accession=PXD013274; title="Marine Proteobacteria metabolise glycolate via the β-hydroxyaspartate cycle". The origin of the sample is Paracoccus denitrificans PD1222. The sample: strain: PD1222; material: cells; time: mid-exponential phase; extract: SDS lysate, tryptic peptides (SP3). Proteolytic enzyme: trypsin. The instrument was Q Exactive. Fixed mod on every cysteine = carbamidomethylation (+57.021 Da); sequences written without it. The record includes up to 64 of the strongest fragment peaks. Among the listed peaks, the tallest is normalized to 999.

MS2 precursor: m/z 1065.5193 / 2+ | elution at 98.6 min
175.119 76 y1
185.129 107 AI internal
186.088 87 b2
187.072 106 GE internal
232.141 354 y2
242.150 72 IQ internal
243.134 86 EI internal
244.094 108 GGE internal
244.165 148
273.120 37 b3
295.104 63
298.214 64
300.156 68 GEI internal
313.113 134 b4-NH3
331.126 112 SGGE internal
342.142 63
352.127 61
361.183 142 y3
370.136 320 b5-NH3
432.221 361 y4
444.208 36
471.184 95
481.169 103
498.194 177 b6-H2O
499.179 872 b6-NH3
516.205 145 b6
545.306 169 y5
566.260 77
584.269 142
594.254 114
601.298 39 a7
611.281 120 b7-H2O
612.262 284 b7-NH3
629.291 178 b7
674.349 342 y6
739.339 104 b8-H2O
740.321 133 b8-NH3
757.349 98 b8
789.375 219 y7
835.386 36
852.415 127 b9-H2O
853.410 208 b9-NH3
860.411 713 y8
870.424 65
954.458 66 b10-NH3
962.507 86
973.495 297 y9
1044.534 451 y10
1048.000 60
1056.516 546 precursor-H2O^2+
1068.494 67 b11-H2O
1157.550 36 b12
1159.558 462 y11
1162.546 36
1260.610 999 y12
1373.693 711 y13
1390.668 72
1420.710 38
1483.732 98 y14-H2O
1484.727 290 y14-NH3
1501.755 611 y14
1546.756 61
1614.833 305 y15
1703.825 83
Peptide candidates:
- QGSGGEIQLTDAIADEIAEGR (99%)
Modifications: none
Molecular formula: C87H144N26O36
Share of listed intensity explained: 88%
Backbone bonds with an ion: 17 of 20
From protein: UTP--glucose-1-phosphate uridylyltransferase (Pden_2297, A1B4E4)
Residues: 223-243
Protein's organism: Paracoccus denitrificans
Order taken from the database: Q1-G2, G4-E6